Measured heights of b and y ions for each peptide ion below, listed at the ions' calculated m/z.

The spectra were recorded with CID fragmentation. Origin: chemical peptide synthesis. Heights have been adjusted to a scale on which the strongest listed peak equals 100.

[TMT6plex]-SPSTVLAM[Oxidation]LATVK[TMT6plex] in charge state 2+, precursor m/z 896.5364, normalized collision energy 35
'317.20': 21 "b1" / '376.28': 100 "y1" / '475.34': 32 "y2" / '489.80': 7 "y7²⁺" /
'501.29': 7 "b3" / '546.34': 11 "y8²⁺" / '576.39': 46 "y3" / '602.33': 25 "b4" /
'646.40': 4 "y10²⁺" / '647.43': 32 "y4" / '689.91': 7 "y11²⁺" / '701.40': 46 "b5" /
'738.44': 7 "y12²⁺" / '760.51': 43 "y5" / '814.49': 50 "b6" / '885.52': 36 "b7" /
'907.55': 11 "y6" / '978.59': 29 "y7" / '1032.56': 14 "b8" / '1091.67': 36 "y8" /
'1145.64': 18 "b9" / '1190.74': 11 "y9" / '1216.68': 29 "b10" / '1291.79': 7 "y10" /
'1317.73': 14 "b11" / '1416.80': 21 "b12" / '1475.87': 25 "y12"

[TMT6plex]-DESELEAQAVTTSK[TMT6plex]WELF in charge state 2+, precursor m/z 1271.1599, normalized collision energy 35
'474.24': 6 "b2" / '561.27': 7 "b3" / '670.38': 2 "y9²⁺" / '690.31': 23 "b4" /
'769.92': 3 "y11²⁺" / '803.40': 27 "b5" / '805.44': 2 "y12²⁺" / '869.96': 2 "y13²⁺" /
'932.44': 39 "b6" / '951.55': 14 "y5" / '974.52': 35 "b14²⁺" / '991.03': 5 "y15²⁺" /
'1003.48': 28 "b7" / '1034.54': 3 "y16²⁺" / '1038.58': 14 "y6" / '1067.56': 28 "b15²⁺" /
'1131.54': 100 "b8" / '1139.63': 19 "y7" / '1188.62': 49 "b17²⁺" / '1202.57': 40 "b9" /
'1240.68': 62 "y8" / '1301.64': 27 "b10" / '1339.75': 17 "y9" / '1402.69': 8 "b11" /
'1410.78': 32 "y10" / '1503.74': 4 "b12" / '1538.84': 10 "y11" / '1590.77': 1 "b13" /
'1609.88': 21 "y12" / '1738.92': 8 "y13" / '1852.01': 6 "y14" / '1981.05': 2 "y15"

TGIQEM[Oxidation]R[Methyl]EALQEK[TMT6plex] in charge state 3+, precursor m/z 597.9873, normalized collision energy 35
'188.64': 7 "y1²⁺" / '272.16': 5 "b3" / '317.19': 12 "y3²⁺" / '373.73': 6 "y4²⁺" /
'376.28': 55 "y1" / '400.22': 10 "b4" / '409.25': 5 "y5²⁺" / '423.71': 3 "b7²⁺" /
'473.77': 5 "y6²⁺" / '488.23': 9 "b8²⁺" / '505.32': 81 "y2" / '523.75': 49 "b9²⁺" /
'529.26': 9 "b5" / '558.83': 17 "y7²⁺" / '580.29': 100 "b10²⁺" / '632.35': 18 "y8²⁺" /
'633.38': 74 "y3" / '644.32': 63 "b11²⁺" / '676.30': 5 "b6" / '696.87': 36 "y9²⁺" /
'708.84': 27 "b12²⁺" / '746.46': 19 "y4" / '760.90': 36 "y10²⁺" / '817.50': 15 "y5" /
'846.41': 2 "b7" / '946.54': 1 "y6" / '975.46': 5 "b8" / '1046.49': 12 "b9" /
'1159.58': 12 "b10"